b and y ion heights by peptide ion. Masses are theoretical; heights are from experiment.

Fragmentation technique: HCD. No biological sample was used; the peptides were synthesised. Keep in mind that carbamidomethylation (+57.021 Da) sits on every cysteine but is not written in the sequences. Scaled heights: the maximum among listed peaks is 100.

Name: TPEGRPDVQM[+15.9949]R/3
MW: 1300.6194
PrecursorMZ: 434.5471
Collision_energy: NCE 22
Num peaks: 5
199.11 20 b2
377.18 4 b7(2+)
487.75 32 y8(2+)
552.27 100 y9(2+)
600.79 76 y10(2+)

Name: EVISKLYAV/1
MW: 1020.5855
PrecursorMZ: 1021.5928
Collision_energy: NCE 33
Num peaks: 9
229.12 100 b2
342.20 45 b3
429.23 33 b4
557.33 35 b5
593.37 12 y5
670.41 100 b6
680.40 8 y6
833.48 33 b7
904.51 17 b8

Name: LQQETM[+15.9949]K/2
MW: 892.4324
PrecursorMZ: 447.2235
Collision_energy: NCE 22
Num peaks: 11
147.11 4 y1
242.15 64 b2
294.15 3 y2
326.65 2 y5(2+)
370.21 5 b3
390.68 19 y6(2+)
395.20 8 y3
499.25 2 b4
524.24 14 y4
652.30 100 y5
780.36 12 y6

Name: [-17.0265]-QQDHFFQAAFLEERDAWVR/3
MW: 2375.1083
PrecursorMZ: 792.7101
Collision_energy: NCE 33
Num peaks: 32
175.12 44 y1
240.10 6 b2
274.19 4 y2
355.12 2 b3
401.72 8 y6(2+)
460.27 3 y3
466.24 25 y7(2+)
492.18 66 b4
530.76 2 y8(2+)
531.30 33 y4
587.30 6 y9(2+)
639.25 31 b5
646.33 7 y5
660.84 7 y10(2+)
696.36 14 y11(2+)
731.88 29 y12(2+)
786.32 15 b6
795.90 39 y13(2+)
869.44 100 y14(2+)
914.38 10 b7
923.41 9 b15(2+)
931.47 4 y7
942.97 80 y15(2+)
958.93 6 b16(2+)
985.42 8 b8
1011.50 7 y16(2+)
1051.97 4 b17(2+)
1056.45 9 b9
1060.52 4 y8
1069.02 3 y17(2+)
1101.51 2 b18(2+)
1203.52 4 b10

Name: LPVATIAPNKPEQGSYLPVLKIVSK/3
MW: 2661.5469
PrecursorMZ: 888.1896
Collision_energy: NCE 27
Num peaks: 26
147.11 6 y1
211.14 41 b2
234.14 9 y2
310.21 32 b3
333.21 9 y3
381.25 29 b4
442.30 15 y8(2+)
446.30 12 y4
482.30 21 b5
498.84 9 y9(2+)
574.39 9 y5
595.38 15 b6
666.42 32 b7
829.48 24 y15(2+)
833.94 9 b16(2+)
883.60 100 y8
890.49 24 b17(2+)
893.53 9 y16(2+)
996.68 18 y9
999.08 88 y18(2+)
1034.59 100 y19(2+)
1091.14 35 y20(2+)
1141.66 59 y21(2+)
1177.18 65 y22(2+)
1226.71 24 y23(2+)
1657.95 24 y15

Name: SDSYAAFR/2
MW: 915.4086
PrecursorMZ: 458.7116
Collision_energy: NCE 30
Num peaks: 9
175.12 20 y1
203.07 50 b2
290.10 14 b3
322.19 9 y2
393.22 34 y3
464.26 100 y4
627.32 38 y5
714.36 80 y6
829.38 9 y7

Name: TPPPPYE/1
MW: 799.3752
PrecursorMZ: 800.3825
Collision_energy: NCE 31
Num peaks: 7
199.11 8 b2
296.16 13 b3
311.12 7 y2
408.18 21 y3
505.23 92 y4
602.28 100 y5
699.33 25 y6

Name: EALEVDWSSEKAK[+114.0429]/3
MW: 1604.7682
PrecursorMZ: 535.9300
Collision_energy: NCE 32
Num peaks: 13
201.09 25 b2
261.16 17 y1
314.17 15 b3
332.19 16 y2
443.21 10 b4
460.29 19 y3
475.24 7 y7(2+)
589.33 20 y4
657.31 6 b6
676.36 63 y5
763.39 100 y6
949.47 19 y7
1064.50 21 y8

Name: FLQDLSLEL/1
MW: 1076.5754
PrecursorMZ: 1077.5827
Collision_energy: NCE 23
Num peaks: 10
261.16 2 b2
389.22 11 b3
461.26 4 y4
504.25 28 b4
574.34 7 y5
617.33 50 b5
689.37 15 y6
704.36 53 b6
817.43 62 y7
946.49 100 b8

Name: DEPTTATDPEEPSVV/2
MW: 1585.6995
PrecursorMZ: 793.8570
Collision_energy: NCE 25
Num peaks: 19
118.09 3 y1
217.15 18 y2
245.08 9 b2
304.19 6 y3
401.24 100 y4
443.18 8 b4
530.28 8 y5
544.22 8 b5
615.26 23 b6
716.31 23 b7
756.38 69 y7
831.34 32 b8
871.40 16 y8
972.45 9 y9
1043.49 5 y10
1057.43 9 b10
1144.54 7 y11
1186.47 46 b11
1370.56 8 b13

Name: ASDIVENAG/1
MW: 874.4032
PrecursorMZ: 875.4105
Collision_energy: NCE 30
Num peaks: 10
147.08 11 y2
159.08 6 b2
261.12 13 y3
274.10 100 b3
387.19 99 b4
486.26 34 b5
489.23 11 y5
615.30 25 b6
729.34 16 b7
800.38 36 b8

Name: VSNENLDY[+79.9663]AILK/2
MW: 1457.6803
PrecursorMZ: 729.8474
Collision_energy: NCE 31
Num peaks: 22
147.11 25 y1
187.11 16 b2
260.20 32 y2
301.15 10 b3
373.28 12 y3
430.19 12 b4
444.32 17 y4
458.23 3 y7(2+)
544.24 5 b5
579.78 3 y9(2+)
636.80 3 y10(2+)
657.32 3 b6
680.31 4 y11(2+)
687.35 38 y5
772.35 1 b7
802.37 100 y6
915.46 66 y7
1029.50 81 y8
1086.41 4 b9
1158.54 15 y9
1272.59 14 y10
1359.62 11 y11

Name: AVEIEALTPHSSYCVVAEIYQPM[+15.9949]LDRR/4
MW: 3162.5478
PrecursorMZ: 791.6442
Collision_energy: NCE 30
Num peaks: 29
166.11 12 y2(2+)
171.11 100 b2
175.12 15 y1
300.16 71 b3
331.22 32 y2
413.24 11 b4
542.28 3 b5
547.77 3 y8(2+)
604.32 10 y9(2+)
613.32 10 b6
668.84 7 y10(2+)
704.36 15 y11(2+)
747.36 40 y18(3+)
753.89 12 y12(2+)
779.71 48 y19(3+)
803.42 10 y6
851.09 7 y21(3+)
874.76 15 y22(3+)
883.44 8 y14(2+)
914.45 3 b17(2+)
917.78 15 y23(3+)
955.47 14 y24(3+)
964.97 6 y15(2+)
998.49 10 y25(3+)
1008.49 14 y16(2+)
1052.00 26 y17(2+)
1120.53 14 y18(2+)
1169.06 55 y19(2+)
1219.58 13 y20(2+)